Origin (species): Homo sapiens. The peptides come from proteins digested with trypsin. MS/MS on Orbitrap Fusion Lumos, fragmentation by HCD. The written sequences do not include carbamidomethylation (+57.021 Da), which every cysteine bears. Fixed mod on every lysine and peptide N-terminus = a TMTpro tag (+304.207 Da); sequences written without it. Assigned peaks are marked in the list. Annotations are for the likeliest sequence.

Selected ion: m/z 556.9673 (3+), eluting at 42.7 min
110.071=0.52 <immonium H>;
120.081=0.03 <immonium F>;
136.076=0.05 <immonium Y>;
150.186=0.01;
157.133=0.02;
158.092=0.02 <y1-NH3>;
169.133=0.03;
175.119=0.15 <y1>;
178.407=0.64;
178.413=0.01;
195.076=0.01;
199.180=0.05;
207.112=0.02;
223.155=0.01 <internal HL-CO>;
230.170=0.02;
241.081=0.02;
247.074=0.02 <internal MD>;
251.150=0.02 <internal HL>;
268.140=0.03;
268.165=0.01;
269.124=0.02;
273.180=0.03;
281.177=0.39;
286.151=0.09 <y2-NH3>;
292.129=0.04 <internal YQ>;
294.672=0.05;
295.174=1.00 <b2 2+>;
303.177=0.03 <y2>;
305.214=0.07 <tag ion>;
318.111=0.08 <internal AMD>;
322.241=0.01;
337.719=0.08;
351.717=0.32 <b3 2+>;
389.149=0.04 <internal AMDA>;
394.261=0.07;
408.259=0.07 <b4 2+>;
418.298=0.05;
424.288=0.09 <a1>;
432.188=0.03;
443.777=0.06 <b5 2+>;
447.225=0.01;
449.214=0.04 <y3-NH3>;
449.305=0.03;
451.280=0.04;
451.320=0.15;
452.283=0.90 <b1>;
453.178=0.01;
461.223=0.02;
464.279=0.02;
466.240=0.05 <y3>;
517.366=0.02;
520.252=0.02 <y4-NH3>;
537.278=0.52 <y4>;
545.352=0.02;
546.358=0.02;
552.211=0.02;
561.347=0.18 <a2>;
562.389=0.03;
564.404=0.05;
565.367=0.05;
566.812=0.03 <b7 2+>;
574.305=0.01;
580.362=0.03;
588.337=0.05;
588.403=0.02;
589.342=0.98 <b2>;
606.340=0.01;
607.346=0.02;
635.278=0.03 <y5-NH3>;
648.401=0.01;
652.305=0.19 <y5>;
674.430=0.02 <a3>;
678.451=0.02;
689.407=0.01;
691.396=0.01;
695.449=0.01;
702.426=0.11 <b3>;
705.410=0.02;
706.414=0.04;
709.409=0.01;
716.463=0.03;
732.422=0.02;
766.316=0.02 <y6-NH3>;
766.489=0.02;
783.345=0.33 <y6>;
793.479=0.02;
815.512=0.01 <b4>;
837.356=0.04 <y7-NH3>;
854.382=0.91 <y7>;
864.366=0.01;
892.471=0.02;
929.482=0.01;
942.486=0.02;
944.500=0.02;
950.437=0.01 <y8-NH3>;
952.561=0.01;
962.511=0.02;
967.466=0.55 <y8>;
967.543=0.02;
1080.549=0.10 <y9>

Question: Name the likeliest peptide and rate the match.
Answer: FHLIAMDAYQR [99%]

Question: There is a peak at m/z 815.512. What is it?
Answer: Ion b4 is the peak at m/z 815.512: the first 4 residues (FHLI), charge 1+.

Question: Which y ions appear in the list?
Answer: y1, y2, y3, y4, y5, y6, y7, y8 and y9.

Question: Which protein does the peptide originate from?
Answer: Protein FRA10AC1 (FRA10AC1, Q70Z53), residues 66 to 76.

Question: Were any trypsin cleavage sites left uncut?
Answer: Missed cleavages: none.